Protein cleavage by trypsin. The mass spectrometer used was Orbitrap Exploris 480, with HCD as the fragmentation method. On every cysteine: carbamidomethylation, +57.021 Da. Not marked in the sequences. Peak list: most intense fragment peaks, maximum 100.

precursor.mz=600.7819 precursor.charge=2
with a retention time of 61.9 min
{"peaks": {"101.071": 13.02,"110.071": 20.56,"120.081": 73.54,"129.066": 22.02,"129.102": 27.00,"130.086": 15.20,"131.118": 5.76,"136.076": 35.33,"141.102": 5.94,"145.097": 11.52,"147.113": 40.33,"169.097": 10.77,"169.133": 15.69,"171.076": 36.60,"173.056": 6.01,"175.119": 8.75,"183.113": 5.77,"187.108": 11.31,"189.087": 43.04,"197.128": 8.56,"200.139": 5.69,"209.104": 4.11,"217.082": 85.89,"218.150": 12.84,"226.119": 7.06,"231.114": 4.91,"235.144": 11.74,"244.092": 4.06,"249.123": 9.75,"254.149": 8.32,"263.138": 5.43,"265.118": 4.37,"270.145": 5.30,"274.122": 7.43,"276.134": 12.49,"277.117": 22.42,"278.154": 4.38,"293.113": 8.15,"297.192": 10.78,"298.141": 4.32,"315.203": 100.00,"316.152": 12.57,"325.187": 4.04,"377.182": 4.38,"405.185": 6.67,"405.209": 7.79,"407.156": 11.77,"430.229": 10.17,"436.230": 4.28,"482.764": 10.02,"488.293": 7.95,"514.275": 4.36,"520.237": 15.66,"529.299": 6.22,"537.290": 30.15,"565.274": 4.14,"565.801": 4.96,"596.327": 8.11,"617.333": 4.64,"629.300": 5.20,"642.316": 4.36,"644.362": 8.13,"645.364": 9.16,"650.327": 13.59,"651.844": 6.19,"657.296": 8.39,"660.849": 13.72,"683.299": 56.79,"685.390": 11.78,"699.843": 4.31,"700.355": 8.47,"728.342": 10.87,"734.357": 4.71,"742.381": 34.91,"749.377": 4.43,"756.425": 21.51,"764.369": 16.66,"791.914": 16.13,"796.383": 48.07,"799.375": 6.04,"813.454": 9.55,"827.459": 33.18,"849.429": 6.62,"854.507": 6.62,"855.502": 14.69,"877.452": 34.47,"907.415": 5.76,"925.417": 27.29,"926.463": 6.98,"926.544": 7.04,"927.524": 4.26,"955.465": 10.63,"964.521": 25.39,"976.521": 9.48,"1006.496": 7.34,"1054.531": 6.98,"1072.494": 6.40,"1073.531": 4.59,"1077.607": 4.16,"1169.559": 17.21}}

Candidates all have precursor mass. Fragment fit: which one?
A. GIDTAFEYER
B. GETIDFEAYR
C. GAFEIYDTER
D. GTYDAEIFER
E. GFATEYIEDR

C

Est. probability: 99%
Matched peaks: a2 at 101.07, F immonium at 120.08, b2 at 129.07, Y immonium at 136.08, y1 at 175.12, b3 at 276.13, y3 at 405.21, y4 at 520.24, y5 at 683.30, y6 at 796.38, y7-H2O at 907.42, y8 at 1072.49
Likely also present: TDVYENLHAAGVVDPAK (3+), giving y1 at 147.11, b2 at 217.08, y2 at 218.15, y3 at 315.20, b3 at 316.15, y4 at 430.23, y5 at 529.30, y7 at 685.39, y8 at 756.43, y9 at 827.46, y10 at 964.52, y11 at 1077.61